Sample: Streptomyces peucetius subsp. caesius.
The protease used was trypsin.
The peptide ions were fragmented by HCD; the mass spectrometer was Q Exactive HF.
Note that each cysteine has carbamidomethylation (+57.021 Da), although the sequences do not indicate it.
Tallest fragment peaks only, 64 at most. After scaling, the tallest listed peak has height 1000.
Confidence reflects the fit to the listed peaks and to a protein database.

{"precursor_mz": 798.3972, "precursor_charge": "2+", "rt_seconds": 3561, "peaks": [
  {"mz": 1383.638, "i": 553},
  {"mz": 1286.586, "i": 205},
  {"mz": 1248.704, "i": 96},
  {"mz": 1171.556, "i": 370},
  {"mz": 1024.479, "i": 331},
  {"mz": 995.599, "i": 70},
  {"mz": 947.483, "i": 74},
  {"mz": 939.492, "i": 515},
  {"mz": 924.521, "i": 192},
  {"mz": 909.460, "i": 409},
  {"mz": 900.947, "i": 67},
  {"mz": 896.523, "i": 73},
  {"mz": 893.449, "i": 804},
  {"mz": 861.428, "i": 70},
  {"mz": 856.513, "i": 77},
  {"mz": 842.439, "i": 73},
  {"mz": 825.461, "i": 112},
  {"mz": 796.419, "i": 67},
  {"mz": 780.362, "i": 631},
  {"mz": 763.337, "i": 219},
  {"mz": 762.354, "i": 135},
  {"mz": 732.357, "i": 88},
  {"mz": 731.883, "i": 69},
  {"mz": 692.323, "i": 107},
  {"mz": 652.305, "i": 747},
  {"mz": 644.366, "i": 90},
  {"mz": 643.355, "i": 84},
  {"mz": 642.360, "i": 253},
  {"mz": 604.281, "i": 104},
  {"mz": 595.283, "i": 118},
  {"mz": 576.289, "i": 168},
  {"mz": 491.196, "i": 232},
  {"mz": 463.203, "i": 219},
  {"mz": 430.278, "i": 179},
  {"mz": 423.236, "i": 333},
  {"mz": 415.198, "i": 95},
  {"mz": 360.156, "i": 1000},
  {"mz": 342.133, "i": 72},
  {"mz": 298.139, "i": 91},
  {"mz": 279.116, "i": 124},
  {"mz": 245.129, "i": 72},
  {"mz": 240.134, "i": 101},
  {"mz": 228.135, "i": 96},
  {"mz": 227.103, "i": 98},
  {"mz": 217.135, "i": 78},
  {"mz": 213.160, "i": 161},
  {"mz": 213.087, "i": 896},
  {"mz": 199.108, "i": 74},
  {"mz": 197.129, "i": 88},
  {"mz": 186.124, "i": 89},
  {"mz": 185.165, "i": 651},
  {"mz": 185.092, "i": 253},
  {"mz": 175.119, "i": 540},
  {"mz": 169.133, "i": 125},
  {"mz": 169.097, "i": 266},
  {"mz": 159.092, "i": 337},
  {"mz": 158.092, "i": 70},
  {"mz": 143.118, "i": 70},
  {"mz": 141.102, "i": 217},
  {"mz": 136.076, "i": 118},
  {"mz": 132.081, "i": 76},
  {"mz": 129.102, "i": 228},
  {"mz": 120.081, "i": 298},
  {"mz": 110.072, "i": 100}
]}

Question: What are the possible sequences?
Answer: VIPDFMLQGGDFTR - very strong, 99%

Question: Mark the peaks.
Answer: 120.081 = imm(F) | 158.092 = y1-NH3+ | 175.119 = y1+ | 185.092 = internal PD-CO | 185.165 = a2+ | 213.087 = internal PD | 213.160 = b2+ | 279.116 = internal FM | 360.156 = internal PDF | 423.236 = y3+ | 491.196 = internal PDFM | 595.283 = y5+ | 604.281 = internal PDFML | 652.305 = y6+ | 692.323 = y12++ | 762.354 = y7-H2O+ | 763.337 = y7-NH3+ | 780.362 = y7+ | 893.449 = y8+ | 1024.479 = y9+ | 1171.556 = y10+ | 1286.586 = y11+ | 1383.638 = y12+

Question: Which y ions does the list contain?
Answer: y1, y3, y5, y6, y7, y8, y9, y10, y11 and y12.

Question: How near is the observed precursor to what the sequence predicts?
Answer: The expected m/z is 798.3980, making the error -0.9 ppm.

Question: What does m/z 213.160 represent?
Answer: The peak at m/z 213.160 comes from b2+, that is, the first 2 residues (VI), charge 1+.

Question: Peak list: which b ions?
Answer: b2.